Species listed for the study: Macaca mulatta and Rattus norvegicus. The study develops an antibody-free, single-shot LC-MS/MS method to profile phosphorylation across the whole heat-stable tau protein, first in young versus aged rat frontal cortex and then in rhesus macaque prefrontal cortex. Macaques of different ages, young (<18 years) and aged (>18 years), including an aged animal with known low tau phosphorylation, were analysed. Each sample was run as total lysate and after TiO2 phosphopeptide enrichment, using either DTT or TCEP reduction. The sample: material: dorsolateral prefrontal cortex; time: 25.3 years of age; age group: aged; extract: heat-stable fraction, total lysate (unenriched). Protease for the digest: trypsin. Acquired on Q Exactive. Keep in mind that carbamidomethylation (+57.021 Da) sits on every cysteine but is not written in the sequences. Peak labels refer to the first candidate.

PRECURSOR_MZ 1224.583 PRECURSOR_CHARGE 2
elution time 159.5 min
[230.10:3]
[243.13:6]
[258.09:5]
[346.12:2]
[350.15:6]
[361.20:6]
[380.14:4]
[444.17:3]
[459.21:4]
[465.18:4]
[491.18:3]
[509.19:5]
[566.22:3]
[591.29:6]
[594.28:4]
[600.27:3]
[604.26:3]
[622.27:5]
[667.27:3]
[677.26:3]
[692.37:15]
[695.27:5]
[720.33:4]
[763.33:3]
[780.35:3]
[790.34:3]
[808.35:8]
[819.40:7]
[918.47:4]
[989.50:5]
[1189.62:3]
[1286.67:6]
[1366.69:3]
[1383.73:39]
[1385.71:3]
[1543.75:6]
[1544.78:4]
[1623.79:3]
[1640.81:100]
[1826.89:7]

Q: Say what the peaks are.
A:
361.20 → y(2) +WR
591.29 → y(4) +TE
720.33 → y(5) +E
819.40 → y(6) +V
918.47 → y(7) +V
989.50 → y(8) +A
1189.62 → y(10) +SL
1286.67 → y(11) +P
1383.73 → y(12) +P
692.37 → y(12)++
1543.75 → y(13) +C
1640.81 → y(14) +P
1826.89 → y(15) +W
243.13 → b(2) +IE
459.21 → b(4) +TD
622.27 → b(5) +Y
808.35 → b(6) +W
1366.69 → y(12)-NH3
1623.79 → y(14)-NH3
604.26 → b(5)-H2O
790.34 → b(6)-H2O
594.28 → a(5)
780.35 → a(6)
230.10 → PC-CO internal
258.09 → PC internal
346.12 → ETD internal
350.15 → YW internal
380.14 → TDY internal
444.17 → WPC internal
465.18 → DYW internal
509.19 → ETDY internal
566.22 → TDYW internal

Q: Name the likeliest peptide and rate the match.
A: IETDYWPCPPSLAVVETEWR, confident